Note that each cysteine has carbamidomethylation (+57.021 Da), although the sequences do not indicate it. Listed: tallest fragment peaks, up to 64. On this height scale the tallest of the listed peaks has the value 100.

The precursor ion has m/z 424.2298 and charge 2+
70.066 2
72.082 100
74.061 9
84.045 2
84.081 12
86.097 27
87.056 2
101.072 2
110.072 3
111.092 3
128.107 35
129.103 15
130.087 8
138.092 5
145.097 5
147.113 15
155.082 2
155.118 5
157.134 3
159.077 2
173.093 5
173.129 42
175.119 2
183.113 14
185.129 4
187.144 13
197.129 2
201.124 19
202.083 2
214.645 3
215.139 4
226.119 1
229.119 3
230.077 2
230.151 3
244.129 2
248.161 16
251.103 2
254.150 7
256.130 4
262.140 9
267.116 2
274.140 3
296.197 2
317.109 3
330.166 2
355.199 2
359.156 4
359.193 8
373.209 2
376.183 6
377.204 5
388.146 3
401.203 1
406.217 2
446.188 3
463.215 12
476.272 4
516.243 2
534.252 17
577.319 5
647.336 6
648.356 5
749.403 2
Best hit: VTIASNDK
Reliability: 99%
PTMs: none; Molecular formula: C35H62N10O14; Share of listed intensity explained: 71%; Cleavages seen: 6 of 7; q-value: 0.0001; Observed mass: 846.445 Da; Order not fixed by the main ion series: V1-T2
Identified fragments: 72.082: immonium V, 173.129: a(2), 86.097: immonium L/I, 201.124: b(2), 534.252: y(5), 129.103: y(1)-H2O, 147.113: y(1), 183.113: b(2)-H2O, 187.144: TI-CO internal, 463.215: y(4), 84.081: immonium K-NH3, 262.140: y(2), 74.061: immonium T, 130.087: y(1)-NH3, 376.183: y(3), 647.336: y(6), 215.139: TI internal, 185.129: IA internal, 359.156: y(3)-NH3, 388.146: ASND internal, 157.134: IA-CO internal, 317.109: SND internal, 446.188: y(4)-NH3, 244.129: y(2)-H2O, 87.056: immonium N, 197.129: TI-H2O internal, 202.083: SN internal, 516.243: y(5)-H2O, 373.209: TIAS internal, 159.077: AS internal, 296.197: b(3)-H2O, 230.077: ND internal

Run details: The sample is from Staphylococcus aureus. Recorded for this sample: strain: SA191REV (sequence type 239); material: cells; medium: LB. Enzymatic digestion was performed using trypsin. MS instrument: Q Exactive HF.